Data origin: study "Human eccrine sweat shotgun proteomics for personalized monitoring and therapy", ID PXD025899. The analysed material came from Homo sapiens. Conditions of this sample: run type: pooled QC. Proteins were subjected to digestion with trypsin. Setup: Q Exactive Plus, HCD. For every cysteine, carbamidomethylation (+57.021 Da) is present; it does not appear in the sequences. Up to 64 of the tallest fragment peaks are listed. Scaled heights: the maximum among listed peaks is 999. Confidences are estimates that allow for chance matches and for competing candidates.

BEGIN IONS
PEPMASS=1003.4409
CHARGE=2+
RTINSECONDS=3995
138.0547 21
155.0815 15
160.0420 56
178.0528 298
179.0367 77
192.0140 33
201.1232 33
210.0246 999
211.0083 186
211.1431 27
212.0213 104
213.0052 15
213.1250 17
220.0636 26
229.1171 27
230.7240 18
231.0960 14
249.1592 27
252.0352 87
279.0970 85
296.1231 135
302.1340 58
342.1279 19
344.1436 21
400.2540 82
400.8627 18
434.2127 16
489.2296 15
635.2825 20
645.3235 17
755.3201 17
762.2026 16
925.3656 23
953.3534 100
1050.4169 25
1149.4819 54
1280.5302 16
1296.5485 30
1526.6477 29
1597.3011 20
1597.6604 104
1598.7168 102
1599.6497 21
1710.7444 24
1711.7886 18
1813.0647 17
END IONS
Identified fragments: 296.1231 (y(2)); 229.1171 (b(2)); 344.1436 (b(3)); 953.3534 (b(8)); 1050.4169 (b(9)); 1149.4819 (b(10)); 1296.5485 (b(11)); 1526.6477 (b(13)); 1597.6604 (b(14)); 1710.7444 (b(15)); 279.0970 (y(2)-NH3); 755.3201 (b(13)-NH3++); 201.1232 (a(2)); 925.3656 (a(8)); 302.1340 (int. TEA); 645.3235 (int. PVFTEA)
First choice: VEDENDNHPVFTEAIYN [near certain, 99%]
PTMs: none
Molecular formula: C87H124N22O33
Theoretical neutral mass: 2004.8701 Da
Intensity explained: 25%
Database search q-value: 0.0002
Source protein: Desmocollin-3 (DSC3, Q14574)
Taxon: Homo sapiens
Neutral mass: 2004.867 Da
Termini: one end was not made by the enzyme
Order not fixed by the main ion series: V1-E2, E4-H8, T12-E13, Y16-N17